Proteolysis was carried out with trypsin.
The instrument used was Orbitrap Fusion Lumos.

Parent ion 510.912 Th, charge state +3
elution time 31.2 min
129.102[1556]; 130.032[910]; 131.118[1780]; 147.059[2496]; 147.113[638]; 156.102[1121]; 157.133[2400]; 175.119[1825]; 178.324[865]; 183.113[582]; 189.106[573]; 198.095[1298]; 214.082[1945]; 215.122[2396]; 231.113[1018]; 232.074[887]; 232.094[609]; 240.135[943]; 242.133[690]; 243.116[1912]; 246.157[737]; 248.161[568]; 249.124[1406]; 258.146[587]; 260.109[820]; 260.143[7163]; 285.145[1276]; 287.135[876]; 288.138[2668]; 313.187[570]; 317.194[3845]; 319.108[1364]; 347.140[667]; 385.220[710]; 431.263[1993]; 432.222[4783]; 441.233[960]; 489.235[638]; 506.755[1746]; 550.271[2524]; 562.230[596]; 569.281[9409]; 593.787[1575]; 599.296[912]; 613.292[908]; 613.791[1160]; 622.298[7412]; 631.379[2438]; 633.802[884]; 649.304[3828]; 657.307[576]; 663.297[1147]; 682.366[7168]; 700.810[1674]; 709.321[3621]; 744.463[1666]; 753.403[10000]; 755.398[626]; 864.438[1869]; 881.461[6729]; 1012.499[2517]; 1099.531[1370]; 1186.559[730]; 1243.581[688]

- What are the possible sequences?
  LC[Propionamide]GSSMQALHDAAR
Probability: 0.99
Also possible: n/a

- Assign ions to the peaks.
  - y1, 175.119
- y2, 246.157
- y3, 317.194
- y4, 432.222
- y5, 569.281
- y5^2, 285.145
- y6, 682.366
- y7, 753.403
- y8, 881.461
- y8^2, 441.233
- y9, 1012.499
- y9^2, 506.755
- y10, 1099.531
- y10^2, 550.271
- y11, 1186.559
- y11^2, 593.787
- y12, 1243.581
- y12^2, 622.298
- y13^2, 709.321
- b2, 288.138
- y8-NH3, 864.438
- y12-H2O^2, 613.292
- y13-NH3^2, 700.810
- a2, 260.143
- internal-GSS-H2O, 214.082
- internal-C[Propionamide]G, 232.074
- internal-GSS, 232.094
- internal-MQ, 260.109
- internal-QAL, 313.187
- internal-C[Propionamide]GS, 319.108
- internal-SMQ, 347.140
- y12-H2O^2 iso1, 613.791

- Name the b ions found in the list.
  b2.

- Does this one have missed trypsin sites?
  No.